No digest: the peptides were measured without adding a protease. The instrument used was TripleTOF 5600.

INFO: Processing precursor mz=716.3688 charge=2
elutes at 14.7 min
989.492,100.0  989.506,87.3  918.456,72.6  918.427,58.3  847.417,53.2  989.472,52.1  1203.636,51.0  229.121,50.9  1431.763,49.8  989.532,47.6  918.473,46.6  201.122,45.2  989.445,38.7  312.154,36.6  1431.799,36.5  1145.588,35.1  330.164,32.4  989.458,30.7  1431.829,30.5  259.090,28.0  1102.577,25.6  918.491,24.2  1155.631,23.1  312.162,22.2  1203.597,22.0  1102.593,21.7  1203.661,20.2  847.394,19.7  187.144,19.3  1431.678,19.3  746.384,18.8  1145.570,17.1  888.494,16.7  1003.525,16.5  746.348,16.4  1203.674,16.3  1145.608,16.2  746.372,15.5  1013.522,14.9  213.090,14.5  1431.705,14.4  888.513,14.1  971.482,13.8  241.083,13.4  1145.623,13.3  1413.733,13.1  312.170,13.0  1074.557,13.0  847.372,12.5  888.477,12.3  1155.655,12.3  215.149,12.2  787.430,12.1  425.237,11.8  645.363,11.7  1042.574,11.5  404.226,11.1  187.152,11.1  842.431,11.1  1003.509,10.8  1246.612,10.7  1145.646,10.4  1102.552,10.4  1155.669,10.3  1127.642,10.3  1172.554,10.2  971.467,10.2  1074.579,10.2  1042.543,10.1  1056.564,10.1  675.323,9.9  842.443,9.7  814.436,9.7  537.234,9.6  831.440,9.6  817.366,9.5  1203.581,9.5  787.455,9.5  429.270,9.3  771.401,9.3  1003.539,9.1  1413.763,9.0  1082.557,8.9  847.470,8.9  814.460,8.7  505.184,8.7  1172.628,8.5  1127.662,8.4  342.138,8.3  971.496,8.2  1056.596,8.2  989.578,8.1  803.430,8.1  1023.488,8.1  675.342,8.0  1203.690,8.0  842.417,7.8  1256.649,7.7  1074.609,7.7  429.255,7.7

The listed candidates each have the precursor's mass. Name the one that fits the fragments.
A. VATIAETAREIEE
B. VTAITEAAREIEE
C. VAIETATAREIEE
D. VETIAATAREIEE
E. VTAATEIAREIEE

Result: D, VETIAATAREIEE. Counting the matched b and y ions gives 5 for A, 5 for B, 6 for C, 11 for D and 5 for E.

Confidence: near certain
Peak assignments: y(5) 675.323, y(6) 746.372, y(7) 847.417, y(8) 918.456, y(9) 989.492, y(10) 1102.577, y(11) 1203.636, b(2) 229.121, b(3) 330.164, b(10) 1042.543, b(11) 1155.631, y(2)-18 259.090, y(9)-18 971.482, b(3)-18 312.154, b(4)-18 425.237, a(2) 201.122, a(11) 1127.642